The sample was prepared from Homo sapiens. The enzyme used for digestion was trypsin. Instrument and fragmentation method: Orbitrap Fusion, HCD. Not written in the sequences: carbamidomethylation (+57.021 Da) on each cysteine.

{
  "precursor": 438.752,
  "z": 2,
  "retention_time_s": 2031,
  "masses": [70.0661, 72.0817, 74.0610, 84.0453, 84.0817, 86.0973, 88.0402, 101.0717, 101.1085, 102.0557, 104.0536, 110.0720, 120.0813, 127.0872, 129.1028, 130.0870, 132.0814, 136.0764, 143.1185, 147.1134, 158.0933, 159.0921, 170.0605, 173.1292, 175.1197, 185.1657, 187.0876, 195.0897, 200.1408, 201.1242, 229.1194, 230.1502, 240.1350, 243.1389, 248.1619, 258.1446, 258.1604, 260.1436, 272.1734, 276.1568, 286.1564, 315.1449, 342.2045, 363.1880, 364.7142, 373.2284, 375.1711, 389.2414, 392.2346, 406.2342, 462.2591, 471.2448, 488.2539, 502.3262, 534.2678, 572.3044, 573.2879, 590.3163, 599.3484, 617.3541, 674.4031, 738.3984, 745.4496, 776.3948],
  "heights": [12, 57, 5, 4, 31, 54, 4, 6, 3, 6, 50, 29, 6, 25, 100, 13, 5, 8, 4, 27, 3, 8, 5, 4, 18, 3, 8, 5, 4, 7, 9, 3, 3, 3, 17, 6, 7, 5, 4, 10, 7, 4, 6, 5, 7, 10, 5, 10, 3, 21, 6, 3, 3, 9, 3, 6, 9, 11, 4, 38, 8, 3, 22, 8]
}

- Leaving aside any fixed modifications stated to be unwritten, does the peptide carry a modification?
  No, none.

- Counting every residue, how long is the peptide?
  7 residues in total.

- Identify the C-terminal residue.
  Lysine (K)

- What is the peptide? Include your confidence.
  MKDILEK (99%)

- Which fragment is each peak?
  84.05 is imm E-H2O | 84.08 is imm K-NH3 | 86.10 is imm L/I | 88.04 is imm D | 101.11 is imm K | 102.06 is imm E | 104.05 is imm M | 129.10 is y1-H2O+ | 130.09 is y1-NH3+ | 147.11 is y1+ | 258.14 is y2-H2O+ | 260.14 is b2+ | 276.16 is y2+ | 342.20 is internal DIL | 364.71 is y6-NH3++ | 373.23 is y6++ | 375.17 is b3+ | 389.24 is y3+ | 471.24 is internal DILE | 488.25 is b4+ | 502.33 is y4+ | 599.35 is y5-H2O+ | 617.35 is y5+ | 745.45 is y6+

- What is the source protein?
  Heat shock protein HSP 90-alpha (HSP90AA1, P07900), residues 575 to 581.

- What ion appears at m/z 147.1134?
  The identity of the m/z 147.1134 peak is y1+: the last residue (K), charge 1+.

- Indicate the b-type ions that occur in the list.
  b2, b3 and b4.